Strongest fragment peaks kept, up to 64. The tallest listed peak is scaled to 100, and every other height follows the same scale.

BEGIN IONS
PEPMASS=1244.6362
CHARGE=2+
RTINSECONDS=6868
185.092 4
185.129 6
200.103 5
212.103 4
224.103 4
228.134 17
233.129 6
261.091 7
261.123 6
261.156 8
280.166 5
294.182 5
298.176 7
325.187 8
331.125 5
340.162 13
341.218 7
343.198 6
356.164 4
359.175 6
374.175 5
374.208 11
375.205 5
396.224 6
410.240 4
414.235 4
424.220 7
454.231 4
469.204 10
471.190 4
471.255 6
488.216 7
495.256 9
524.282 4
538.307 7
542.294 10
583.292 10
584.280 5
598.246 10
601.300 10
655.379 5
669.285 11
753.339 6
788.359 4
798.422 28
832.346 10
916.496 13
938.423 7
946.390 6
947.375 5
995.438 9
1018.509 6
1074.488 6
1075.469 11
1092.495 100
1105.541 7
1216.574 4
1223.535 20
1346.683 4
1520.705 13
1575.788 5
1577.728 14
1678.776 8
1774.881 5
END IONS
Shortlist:
- EMLNLIAQTQLQSGYPYLMFK 0.99
Molecular formula: C114H178N26O32S2
Monoisotopic mass: 2487.2542 Da
Mass error: +1.5 ppm
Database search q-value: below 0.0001
Observed mass: 2487.258 Da
Order not shown by the fragments: E1-M2, A7-Q8, T9-Q10, L11-Q12, G14-Y15, P16-Y17, L18-M19, F20-K21
Fragment ions:
ion	m/z
b2	261.09
y2	294.18
int(TQL-H2O)	325.19
int(LNL)	341.22
int(TQL)	343.20
b3-H2O	356.16
int(MLN)	359.18
b3	374.18
int(PYL)	374.21
int(IAQT)	414.24
b4-NH3	471.19
int(QTQL)	471.26
b4	488.22
y4	538.31
b5-H2O	583.29
b5-NH3	584.28
b5	601.30
y6	798.42
y8	1018.51
y9	1105.54
y10-NH3	1216.57
y11	1346.68
y13	1575.79
y15	1774.88

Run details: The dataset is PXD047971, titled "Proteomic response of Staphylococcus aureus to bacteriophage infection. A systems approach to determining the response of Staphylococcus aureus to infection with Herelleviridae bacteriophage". Source species: Staphylococcus aureus. Experimental condition: strain: SA191REV (sequence type 239); material: cells; medium: LB. Cleavage enzyme: trypsin. Spectra from Q Exactive HF.